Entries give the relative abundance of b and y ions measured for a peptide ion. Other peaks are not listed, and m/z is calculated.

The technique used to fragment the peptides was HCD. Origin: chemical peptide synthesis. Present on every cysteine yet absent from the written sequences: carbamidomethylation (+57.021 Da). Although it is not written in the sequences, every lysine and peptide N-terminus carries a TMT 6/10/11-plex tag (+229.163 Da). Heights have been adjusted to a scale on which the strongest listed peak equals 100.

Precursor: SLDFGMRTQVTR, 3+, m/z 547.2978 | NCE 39
175.119 35 y(1)
276.167 5 y(2)
317.202 9 b(1)
375.235 4 y(3)
430.286 8 b(2)
474.756 2 y(8)^2
503.294 8 y(4)
518.776 4 b(7)^2
545.313 77 b(3)
548.290 100 y(9)^2
569.300 3 b(8)^2
604.341 19 y(5)
605.803 2 y(10)^2
633.329 14 b(9)^2
662.346 2 y(11)^2
682.863 4 b(10)^2
692.382 6 b(4)
733.387 8 b(11)^2
749.403 15 b(5)
880.444 3 b(6)
891.483 2 y(7)

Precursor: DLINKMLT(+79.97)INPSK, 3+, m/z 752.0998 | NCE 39
280.684 4 y(3)^2
345.197 29 b(1)
376.276 54 y(1)
458.281 17 b(2)
463.308 11 y(2)
521.837 32 b(5)^2
560.361 87 y(3)
571.365 20 b(3)
587.357 54 b(6)^2
643.899 36 b(7)^2
674.403 42 y(4)
685.408 100 b(4)
734.406 3 b(8)^2
787.488 22 y(5)

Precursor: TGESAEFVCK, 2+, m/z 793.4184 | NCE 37
331.218 37 b(1)
376.276 54 y(1)
388.239 19 b(2)
517.282 59 b(3)
536.306 99 y(2)
604.314 39 b(4)
635.375 44 y(3)
675.351 35 b(5)
782.443 45 y(4)
804.394 100 b(6)
911.486 21 y(5)
951.462 71 b(7)
982.523 15 y(6)
1050.531 37 b(8)
1069.555 24 y(7)
1198.598 5 y(8)
1210.561 9 b(9)
1255.619 18 y(9)

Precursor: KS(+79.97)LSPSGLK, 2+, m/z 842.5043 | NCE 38
376.276 69 y(1)
489.360 11 y(2)
546.381 21 y(3)
587.428 55 b(1)
633.413 11 y(4)
730.466 100 y(5)
817.498 36 y(6)
930.582 20 y(7)

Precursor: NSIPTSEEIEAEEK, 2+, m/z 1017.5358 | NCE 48
344.213 78 b(1)
376.276 18 y(1)
431.245 100 b(2)
505.318 9 y(2)
544.329 17 b(3)
634.361 4 y(3)
705.398 5 y(4)
742.430 1 b(5)
834.441 2 y(5)
947.525 1 y(6)
1087.547 1 b(8)

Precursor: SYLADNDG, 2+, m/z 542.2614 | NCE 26
191.066 24 y(2)
305.109 8 y(3)
317.202 6 b(1)
420.136 3 y(4)
480.266 29 b(2)
593.350 95 b(3)
664.387 100 b(4)
779.414 61 b(5)
893.457 21 b(6)

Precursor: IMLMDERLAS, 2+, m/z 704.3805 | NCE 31
177.087 2 y(2)
343.254 23 b(1)
446.272 6 y(4)
474.295 10 b(2)
559.799 16 b(7)^2
575.315 100 y(5)
587.379 10 b(3)
616.341 7 b(8)^2
651.859 23 b(9)^2
718.419 6 b(4)
821.382 4 y(7)
833.446 89 b(5)
934.466 8 y(8)
962.489 3 b(6)
1065.507 18 y(9)

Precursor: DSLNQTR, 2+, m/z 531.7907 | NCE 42
175.119 90 y(1)
276.167 11 y(2)
345.197 51 b(1)
404.225 17 y(3)
432.229 63 b(2)
518.268 10 y(4)
545.313 54 b(3)
631.352 25 y(5)
659.356 58 b(4)
718.384 100 y(6)
787.415 26 b(5)
888.462 12 b(6)